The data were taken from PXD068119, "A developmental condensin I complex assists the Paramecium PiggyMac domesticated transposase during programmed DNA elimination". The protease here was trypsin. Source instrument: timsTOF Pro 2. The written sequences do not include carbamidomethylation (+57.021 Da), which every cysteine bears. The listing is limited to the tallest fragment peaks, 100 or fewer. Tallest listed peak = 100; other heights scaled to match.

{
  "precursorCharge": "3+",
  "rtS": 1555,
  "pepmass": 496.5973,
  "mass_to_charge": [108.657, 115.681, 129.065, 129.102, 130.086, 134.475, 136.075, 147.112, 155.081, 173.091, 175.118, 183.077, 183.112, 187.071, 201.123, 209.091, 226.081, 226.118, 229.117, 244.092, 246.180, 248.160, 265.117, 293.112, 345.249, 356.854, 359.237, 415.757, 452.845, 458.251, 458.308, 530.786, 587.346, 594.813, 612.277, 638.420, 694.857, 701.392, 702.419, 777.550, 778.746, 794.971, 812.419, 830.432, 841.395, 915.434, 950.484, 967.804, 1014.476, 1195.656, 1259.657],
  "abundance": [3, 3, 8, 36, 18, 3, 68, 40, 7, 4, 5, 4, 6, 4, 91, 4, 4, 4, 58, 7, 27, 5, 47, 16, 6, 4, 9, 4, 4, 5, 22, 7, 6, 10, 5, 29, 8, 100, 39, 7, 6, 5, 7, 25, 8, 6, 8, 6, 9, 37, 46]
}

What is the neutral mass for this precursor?
Neutral mass = 3 × (m/z − 1.00728) = 1486.770 Da.

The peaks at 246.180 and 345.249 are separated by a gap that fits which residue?
The observed gap, 99.069, agrees with the residue mass of valine (V), 99.068.

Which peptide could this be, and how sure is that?
VEAGADDKPM(ox)IVVK
Match confidence: 99%

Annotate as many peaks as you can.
{"129.10": "y1-18", "130.09": "y1-17", "147.11": "y1", "201.12": "a2", "229.12": "b2", "244.09": "GAD internal", "246.18": "y2", "345.25": "y3", "415.76": "y7^2", "530.79": "y9^2", "594.81": "y11^2", "638.42": "y6-64", "694.86": "y13^2", "702.42": "y6", "1195.66": "y12-64", "1259.66": "y12"}

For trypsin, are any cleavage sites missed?
No, none.